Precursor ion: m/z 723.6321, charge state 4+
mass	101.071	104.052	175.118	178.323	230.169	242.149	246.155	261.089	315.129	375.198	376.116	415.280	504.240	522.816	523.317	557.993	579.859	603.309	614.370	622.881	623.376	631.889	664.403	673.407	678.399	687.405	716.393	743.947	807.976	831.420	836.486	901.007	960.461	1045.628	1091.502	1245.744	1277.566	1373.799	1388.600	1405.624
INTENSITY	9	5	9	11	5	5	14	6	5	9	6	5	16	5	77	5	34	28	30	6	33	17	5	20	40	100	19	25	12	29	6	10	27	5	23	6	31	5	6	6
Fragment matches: 175.118 y(1) | 246.155 y(2) | 375.198 y(3) | 504.240 y(4) | 603.309 y(5) | 716.393 y(6) | 831.420 y(7) | 960.461 y(8) | 1091.502 y(9) | 1277.566 y(11) | 1405.624 y(12) | 415.280 b(3)++ | 1045.628 b(5) | 523.317 b(5)++ | 579.859 b(6)++ | 1245.744 b(7) | 623.376 b(7)++ | 1373.799 b(8) | 687.405 b(8)++ | 743.947 b(9)++ | 807.976 b(10)++ | 836.486 b(11)++ | 901.007 b(12)++ | 1388.600 y(12)-NH3 | 614.370 b(7)-H2O++ | 678.399 b(8)-H2O++ | 242.149 internal QI | 261.089 internal EM | 315.129 internal QGE | 376.116 internal MED | 101.071 immonium Q | 104.052 immonium M | 230.169 tag ion
Match: (+229.16)-K(+229.16)LETDISQIQGEMEDIVQ(+0.98)EAR, 99%
Modified residues: a TMT 6/10/11-plex tag on the N-terminus, a TMT 6/10/11-plex tag on K1 and deamidation on Q18
Molecular formula: C117[13C]8H209N29[15N]2O44S
Theoretical neutral mass: 2890.4999 Da
Precursor mass error: -0.2 ppm
Cleavages seen: 17 of 20
Neutral mass: 2890.499 Da

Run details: The sample material stems from Mus musculus. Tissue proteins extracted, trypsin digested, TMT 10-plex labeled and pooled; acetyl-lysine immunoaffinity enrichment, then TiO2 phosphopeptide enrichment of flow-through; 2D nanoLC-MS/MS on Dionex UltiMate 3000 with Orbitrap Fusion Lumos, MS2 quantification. Experimental condition: strain: C57BL/6J; material: quadriceps muscle; extract: TiO2 phosphopeptide enrichment (acetyl-lysine flow-through); sex: female; mixed groups: young, aged, aged + Corylin, pooled reference. The digesting enzyme was trypsin. Spectra were acquired on Orbitrap Fusion Lumos.